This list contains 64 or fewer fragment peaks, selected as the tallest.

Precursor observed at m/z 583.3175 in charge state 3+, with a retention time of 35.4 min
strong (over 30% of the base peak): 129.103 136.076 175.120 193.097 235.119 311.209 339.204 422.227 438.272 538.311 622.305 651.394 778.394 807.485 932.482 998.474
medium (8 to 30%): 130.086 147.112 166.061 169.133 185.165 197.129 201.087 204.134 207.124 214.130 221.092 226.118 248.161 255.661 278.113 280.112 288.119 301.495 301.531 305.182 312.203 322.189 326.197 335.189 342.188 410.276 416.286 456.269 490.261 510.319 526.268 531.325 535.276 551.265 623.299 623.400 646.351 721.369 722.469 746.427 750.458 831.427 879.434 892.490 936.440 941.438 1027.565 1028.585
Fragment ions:
ion	m/z
y_1 +K	147.112
y_2 +T	248.161
y_3 +S	335.189
y_4 +S	422.227
y_5 +E	551.265
y_6 +A	622.305
y_7 +V	721.369
y_8 +G	778.394
y_10 +GY	998.474
b_2 +GR	214.130
b_3 +Q	342.188
b_5 +PV	538.311
b_6 +L	651.394
b_6(2+)	326.197
b_7 +V	750.458
b_8 +G	807.485
b_10 +YG	1027.565
y_1-H2O	129.103
y_1-NH3	130.086
y_13-H2O(2+)	646.351
a_6	623.400
a_7	722.469
internal-PV-CO	169.133
internal-GY-CO	193.097
internal-PV	197.129
internal-AE	201.087
internal-GY	221.092
internal-QP	226.118
internal-GYG	278.113
internal-AES	288.119
internal-QPVL	438.272
Y immonium	136.076
Shortlist:
1. GRQPVLVGYGVAESSTK (99%)
Modifications: none; Formula: C76H126N22O25; Theoretical neutral mass: 1746.9264 Da; Mass error: +2.4 ppm; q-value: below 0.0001; Source protein: Dihydrolipoamide acetyltransferase component of pyruvate dehydrogenase complex (OGH68_18975, A0ABY6I8K5); Residues: 125-141; Species: Streptomyces peucetius; Residues the ladder does not order: G1-R2, P4-V5

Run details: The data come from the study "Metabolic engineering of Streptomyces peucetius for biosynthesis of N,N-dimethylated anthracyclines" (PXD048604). The sample comes from Streptomyces peucetius subsp. caesius. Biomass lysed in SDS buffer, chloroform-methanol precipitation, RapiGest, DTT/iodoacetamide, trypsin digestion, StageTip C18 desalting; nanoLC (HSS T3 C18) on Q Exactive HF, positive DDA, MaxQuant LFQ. Digest: trypsin. Instrument and fragmentation method: Q Exactive HF, HCD.